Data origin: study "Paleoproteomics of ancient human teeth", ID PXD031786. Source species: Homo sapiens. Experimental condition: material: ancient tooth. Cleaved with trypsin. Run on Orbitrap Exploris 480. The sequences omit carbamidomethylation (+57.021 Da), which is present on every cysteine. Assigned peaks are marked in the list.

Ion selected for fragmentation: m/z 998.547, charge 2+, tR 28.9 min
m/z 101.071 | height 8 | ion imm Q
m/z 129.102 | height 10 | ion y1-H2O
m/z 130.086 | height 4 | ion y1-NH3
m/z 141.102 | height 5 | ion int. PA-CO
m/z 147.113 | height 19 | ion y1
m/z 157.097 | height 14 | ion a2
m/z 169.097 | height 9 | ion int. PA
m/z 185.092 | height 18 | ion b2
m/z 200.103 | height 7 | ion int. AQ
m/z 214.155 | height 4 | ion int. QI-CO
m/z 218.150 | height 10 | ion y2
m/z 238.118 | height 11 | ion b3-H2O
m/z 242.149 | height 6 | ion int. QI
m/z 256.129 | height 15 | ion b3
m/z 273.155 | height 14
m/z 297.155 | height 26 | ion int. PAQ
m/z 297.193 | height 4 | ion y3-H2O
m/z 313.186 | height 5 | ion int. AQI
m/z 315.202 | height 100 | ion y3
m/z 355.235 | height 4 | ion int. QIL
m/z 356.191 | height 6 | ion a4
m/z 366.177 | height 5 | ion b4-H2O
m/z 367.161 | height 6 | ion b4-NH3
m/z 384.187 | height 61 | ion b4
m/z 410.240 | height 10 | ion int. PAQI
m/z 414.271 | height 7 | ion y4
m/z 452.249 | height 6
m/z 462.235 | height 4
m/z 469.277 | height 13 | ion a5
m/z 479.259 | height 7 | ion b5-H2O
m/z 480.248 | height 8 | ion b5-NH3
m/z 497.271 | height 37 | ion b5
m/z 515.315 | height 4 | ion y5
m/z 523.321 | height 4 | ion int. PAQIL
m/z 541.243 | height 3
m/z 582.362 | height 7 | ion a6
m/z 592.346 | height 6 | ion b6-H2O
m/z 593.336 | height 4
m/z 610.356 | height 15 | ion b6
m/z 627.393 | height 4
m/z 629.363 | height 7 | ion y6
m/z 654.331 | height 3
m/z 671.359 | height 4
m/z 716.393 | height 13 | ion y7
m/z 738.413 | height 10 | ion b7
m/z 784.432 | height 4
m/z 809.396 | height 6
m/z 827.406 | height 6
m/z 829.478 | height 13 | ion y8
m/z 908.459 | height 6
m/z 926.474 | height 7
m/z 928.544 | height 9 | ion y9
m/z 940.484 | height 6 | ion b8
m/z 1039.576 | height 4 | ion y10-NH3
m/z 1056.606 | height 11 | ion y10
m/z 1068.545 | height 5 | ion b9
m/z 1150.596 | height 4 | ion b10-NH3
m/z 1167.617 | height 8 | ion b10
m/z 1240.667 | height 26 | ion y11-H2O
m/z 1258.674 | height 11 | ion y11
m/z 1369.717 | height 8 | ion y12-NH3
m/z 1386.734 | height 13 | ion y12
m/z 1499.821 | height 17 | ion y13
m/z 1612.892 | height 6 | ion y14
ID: SPAQILQW[Oxidation]QVLSNTVPAK
Probability correct: 0.90
Alternatives: none in contention
Modified residues: oxidation on W8; Calculated mass: 1995.0789 Da; Explained intensity: 90%; Bonds covered: 16 of 17; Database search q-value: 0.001; Source protein: Kappa-casein (CSN3, P02668); Observed mass: 1995.079 Da; Stretches of unproven order: S1-P2